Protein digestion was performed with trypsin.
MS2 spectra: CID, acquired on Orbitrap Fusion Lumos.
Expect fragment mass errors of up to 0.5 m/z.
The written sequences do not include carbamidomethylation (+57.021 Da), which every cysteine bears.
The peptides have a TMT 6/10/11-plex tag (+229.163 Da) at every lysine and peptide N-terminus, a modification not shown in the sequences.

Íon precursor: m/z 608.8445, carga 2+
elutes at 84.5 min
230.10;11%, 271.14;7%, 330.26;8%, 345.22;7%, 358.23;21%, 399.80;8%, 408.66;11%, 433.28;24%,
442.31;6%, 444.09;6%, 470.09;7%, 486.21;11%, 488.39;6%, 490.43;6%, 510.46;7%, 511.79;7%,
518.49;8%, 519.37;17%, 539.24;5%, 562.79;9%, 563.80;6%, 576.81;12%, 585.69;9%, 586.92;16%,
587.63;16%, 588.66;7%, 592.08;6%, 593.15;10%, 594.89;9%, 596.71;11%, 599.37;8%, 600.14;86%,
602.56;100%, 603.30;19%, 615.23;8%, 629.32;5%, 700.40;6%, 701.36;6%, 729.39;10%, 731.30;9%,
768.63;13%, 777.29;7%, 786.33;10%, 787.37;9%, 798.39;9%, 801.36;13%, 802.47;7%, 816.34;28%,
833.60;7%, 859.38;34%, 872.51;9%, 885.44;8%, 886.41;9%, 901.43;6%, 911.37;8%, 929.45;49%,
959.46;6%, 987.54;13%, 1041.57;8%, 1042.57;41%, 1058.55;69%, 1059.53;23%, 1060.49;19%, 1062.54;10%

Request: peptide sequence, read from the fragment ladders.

The 2+ precursor ion, m/z 608.8445, has neutral mass 1215.674 Da.

y fragments, read from the C-terminus, starting with one water and one proton (19.018):
y(n) 488.39: +469.37 = a gap (residues unknown)
y(n) 602.56: +114.17 = N
y(n) 731.30: +128.74 = E
y(n) 859.38: +128.08 = Q
What is left from the last y ion to MH+: 357.30 = Q with the terminal +229.16

b ladder (N-terminus first), start = proton (1.007):
b1 358.23: +357.22 = Q with the terminal +229.16
b2 486.21: +127.98 = Q
b3 615.23: +129.02 = E
b4 729.39: +114.16 = N
b5 816.34: +86.95 = S
b6 929.45: +113.11 = L/I
b7 1042.57: +113.12 = L/I
From the last b ion to the whole peptide (MH+, less water): 156.10 = R

The matched peptide reads QQENSILR and has a calculated mass of 1215.677 Da. The mass differences alone cannot distinguish L from I.

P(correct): 0.99
Annotated peaks:
271.14  y2-NH3+
330.26  a1+
358.23  b1+
486.21  b2+
488.39  y4+
600.14  parent-H2O++
602.56  y5+
615.23  b3+
701.36  a4+
729.39  b4+
731.30  y6+
798.39  b5-H2O+
816.34  b5+
859.38  y7+
901.43  a6+
911.37  b6-H2O+
929.45  b6+
1042.57  b7+